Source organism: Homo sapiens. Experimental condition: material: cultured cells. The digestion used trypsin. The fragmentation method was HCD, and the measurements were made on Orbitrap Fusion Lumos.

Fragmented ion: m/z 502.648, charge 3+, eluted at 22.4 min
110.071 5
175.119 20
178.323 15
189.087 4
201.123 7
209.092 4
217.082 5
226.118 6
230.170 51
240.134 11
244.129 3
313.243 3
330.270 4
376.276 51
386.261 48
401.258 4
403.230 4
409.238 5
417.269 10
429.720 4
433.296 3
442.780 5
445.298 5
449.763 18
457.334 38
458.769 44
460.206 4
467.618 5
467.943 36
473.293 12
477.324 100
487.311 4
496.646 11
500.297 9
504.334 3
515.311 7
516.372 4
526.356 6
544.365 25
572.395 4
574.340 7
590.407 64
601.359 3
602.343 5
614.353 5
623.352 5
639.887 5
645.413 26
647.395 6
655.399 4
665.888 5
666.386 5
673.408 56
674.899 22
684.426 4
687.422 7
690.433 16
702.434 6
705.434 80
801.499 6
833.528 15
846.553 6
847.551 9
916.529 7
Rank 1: K[TMT6plex]VHHANLTK[TMT6plex]
Probability: 35%
Measured neutral mass: 1504.922 Da
Marked peaks: imm. H 110.071, tag ion 230.170, a1 330.270, y1 376.276, b6-H2O^2+ 449.763, b2 457.334, b6^2+ 458.769, int HHAN 460.206, y2 477.324, p-H2O^3+ 496.646, b7^2+ 515.311, y3-H2O 572.395, y3 590.407, y4-NH3 687.422, b6 916.529